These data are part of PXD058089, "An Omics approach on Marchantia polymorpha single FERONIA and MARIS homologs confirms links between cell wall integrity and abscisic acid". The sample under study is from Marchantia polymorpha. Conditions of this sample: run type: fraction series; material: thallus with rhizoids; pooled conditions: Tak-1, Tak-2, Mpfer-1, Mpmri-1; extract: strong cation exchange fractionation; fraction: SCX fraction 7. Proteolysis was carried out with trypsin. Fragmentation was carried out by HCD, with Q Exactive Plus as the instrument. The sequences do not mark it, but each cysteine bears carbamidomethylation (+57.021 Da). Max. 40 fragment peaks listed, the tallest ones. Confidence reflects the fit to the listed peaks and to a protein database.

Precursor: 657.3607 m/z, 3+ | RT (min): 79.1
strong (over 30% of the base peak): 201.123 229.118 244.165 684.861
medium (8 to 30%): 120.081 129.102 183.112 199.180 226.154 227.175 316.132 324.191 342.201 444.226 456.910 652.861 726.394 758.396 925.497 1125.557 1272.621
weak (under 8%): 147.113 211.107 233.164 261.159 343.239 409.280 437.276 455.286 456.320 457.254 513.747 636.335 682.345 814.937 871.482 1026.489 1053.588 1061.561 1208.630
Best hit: EVLLFPAM[Oxidation]KPQEDIVPK
Certainty: 0.99
PTMs: oxidation on M8
Molecular formula: C91H148N20O26S
Calculated mass: 1969.0594 Da
Matched intensity: 85%
Backbone bonds with an ion: 10 of 16
Protein: Lysine--tRNA ligase (AXG93_1862s1350, A0A176W7Y4)
Position in protein: 604-620
Organism: Marchantia polymorpha
Measured neutral mass: 1969.060 Da
Residues the ladder does not order: E1-V2, A7-M8, P10-D13, I14-V15
Labelled peaks: y2 244.165, y12++ 684.861, b2 229.118, a2 201.123, b3 342.201, y13++ 758.396, b3-H2O 324.191, y8 925.497, y12-CH4SO++ 652.861, y2-H2O 226.154, int(LL) 227.175, F immonium 120.081, int(LL-CO) 199.180, y1-H2O 129.102, y13-CH4SO++ 726.394, int(PAM[Oxidation]K) 444.226, int(PAM[Oxidation]) 316.132, b4-H2O 437.276, b2-H2O 211.107, y1 147.113, int(LF-CO) 233.164, b4 455.286, y4 456.320, y15++ 871.482, y14++ 814.937, y11++ 636.335, y9 1053.588, int(LF) 261.159